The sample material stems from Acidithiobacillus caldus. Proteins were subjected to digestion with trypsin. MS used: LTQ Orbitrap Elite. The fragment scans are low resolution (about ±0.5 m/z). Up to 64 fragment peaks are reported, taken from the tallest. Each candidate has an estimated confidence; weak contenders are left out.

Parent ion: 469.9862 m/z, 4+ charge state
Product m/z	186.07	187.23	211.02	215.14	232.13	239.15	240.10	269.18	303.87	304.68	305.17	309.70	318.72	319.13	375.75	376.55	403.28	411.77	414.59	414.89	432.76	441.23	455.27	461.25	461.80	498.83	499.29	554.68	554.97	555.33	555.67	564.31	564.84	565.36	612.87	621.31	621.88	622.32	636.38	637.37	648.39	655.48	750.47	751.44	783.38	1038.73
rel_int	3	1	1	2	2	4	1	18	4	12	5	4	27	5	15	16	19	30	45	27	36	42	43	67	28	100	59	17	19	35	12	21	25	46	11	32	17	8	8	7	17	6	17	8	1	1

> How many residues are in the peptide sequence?
Residue count: 18.

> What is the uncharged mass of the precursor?
It is 1875.916 Da, since (m/z − 1.00728) × 4 gives that value.

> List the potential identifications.
THVGGIANMSSPAVWHGR (firm)

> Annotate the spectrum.
232.13 (y2 +GR), 555.33 (y4 +WH), 411.77 (y7^2 +PAV), 455.27 (y8^2 +S), 498.83 (y9^2 +S), 564.31 (y10^2 +M), 376.55 (y10^3), 621.31 (y11^2 +N), 414.59 (y11^3), 239.15 (b2 +TH), 565.36 (b6), 636.38 (b7 +A), 318.72 (b7^2), 750.47 (b8 +N), 375.75 (b8^2), 441.23 (b9^2 +M), 215.14 (y2-NH3), 751.44 (b8 M+1)

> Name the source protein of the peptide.
TetH (tetH, A4ZV25), residues 283 to 300.

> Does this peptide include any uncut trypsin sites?
The peptide contains none.